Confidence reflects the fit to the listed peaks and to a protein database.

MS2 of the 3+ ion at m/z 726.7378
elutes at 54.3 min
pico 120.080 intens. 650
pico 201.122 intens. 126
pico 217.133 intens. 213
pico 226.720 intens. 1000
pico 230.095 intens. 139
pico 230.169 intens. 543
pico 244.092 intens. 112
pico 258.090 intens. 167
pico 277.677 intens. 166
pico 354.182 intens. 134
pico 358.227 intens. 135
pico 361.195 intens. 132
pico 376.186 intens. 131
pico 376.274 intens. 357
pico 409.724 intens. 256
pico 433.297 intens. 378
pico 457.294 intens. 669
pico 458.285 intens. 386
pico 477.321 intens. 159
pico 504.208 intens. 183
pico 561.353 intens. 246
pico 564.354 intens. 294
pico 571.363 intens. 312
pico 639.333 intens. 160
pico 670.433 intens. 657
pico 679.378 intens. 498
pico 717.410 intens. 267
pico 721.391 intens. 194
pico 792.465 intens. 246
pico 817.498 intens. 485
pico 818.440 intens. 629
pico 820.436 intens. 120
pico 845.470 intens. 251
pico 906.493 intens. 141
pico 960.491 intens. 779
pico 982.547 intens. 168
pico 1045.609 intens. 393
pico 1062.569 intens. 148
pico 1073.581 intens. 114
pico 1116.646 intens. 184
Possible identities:
* (+229.16)-LDLVFLDAPFPC(+57.02)QGK(+229.16): 0.99
Modifications: a TMT 6/10/11-plex tag on the N-terminus, carbamidomethylation on C12 and a TMT 6/10/11-plex tag on K15; Elemental formula: C96[13C]8H162N20[15N]2O26S; Theoretical neutral mass: 2177.1960 Da; Error: -2.1 ppm
Explained peaks: 670.43 is b4, 120.08 is immonium F, 818.44 is y5, 230.17 is intact tag, 817.50 is b5, 1045.61 is b7, 458.29 is b2, 433.30 is y2, 376.27 is y1, 571.36 is b3, 409.72 is y5^2, 561.35 is y3, 721.39 is y4, 1116.65 is b8, 258.09 is internal PC(+57.02), 1062.57 is y7, 230.10 is internal PC(+57.02)-CO, 361.20 is y4^2, 376.19 is internal FLD
Likely co-fragmented peptide: (+229.16)-QVPYQDILSILDSTK(+229.16)/3 at m/z 726.75, with 457.29 is b2, 477.32 is y2, 564.35 is y3, 679.38 is y4, 717.41 is b4, 792.47 is y5, 845.47 is b5, 960.49 is b6, 1073.58 is b7

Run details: The biological source of the sample is Arabidopsis thaliana. The protein sample was treated with trypsin for digestion. Acquisition details: instrument Q Exactive, fragmentation HCD.